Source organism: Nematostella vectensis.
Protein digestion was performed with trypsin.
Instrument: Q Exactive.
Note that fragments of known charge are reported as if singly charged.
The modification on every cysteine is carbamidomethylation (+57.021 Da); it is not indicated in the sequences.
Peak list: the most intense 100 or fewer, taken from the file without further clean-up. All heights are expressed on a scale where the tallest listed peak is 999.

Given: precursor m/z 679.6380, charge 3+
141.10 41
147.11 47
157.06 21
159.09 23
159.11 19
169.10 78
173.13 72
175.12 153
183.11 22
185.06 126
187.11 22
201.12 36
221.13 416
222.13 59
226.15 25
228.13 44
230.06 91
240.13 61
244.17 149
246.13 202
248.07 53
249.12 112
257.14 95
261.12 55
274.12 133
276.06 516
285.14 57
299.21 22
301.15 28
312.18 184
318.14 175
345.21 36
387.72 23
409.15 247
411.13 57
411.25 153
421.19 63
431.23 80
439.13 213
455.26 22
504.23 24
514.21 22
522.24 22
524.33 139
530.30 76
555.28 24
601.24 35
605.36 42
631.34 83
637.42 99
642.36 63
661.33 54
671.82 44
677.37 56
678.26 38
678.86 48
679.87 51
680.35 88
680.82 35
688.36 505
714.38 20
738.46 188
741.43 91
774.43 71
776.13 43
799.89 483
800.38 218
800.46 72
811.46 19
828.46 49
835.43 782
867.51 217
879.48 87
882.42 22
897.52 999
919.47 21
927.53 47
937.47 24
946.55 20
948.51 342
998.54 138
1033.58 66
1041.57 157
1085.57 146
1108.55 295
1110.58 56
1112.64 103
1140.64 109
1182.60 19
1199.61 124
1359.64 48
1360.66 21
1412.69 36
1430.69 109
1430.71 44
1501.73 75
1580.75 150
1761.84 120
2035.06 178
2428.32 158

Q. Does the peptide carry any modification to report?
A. No, nothing to report.

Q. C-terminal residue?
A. R, that is, arginine.

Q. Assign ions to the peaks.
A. 175.12 = y1, 240.13 = internal PAA, 248.07 = a2, 276.06 = b2, 312.18 = y2, 411.13 = a3, 411.25 = y3, 439.13 = b3, 514.21 = internal PAACN, 524.33 = y4, 601.24 = internal PAACNS, 637.42 = y5, 671.82 = y11-17^2, 738.46 = y6, 799.89 = y14^2, 867.51 = y7, 998.54 = y8, 1085.57 = y9, 1182.60 = y10-17, 1199.61 = y10, 1359.64 = y11, 1412.69 = y12-18, 1430.69 = y12, 1501.73 = y13, 1580.75 = y14-18, 1761.84 = y15

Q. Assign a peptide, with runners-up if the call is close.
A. CDYPAACNSMETLLVHR (0.99)

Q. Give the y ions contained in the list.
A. y1, y2, y3, y4, y5, y6, y7, y8, y9, y10, y11, y12, y13, y14 and y15.

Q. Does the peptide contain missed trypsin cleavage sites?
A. Zero.

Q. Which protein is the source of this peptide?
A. Uncharacterized protein (NEMVEDRAFT_v1g112267, A7SBH3), residues 564 to 580.

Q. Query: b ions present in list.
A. b2 and b3.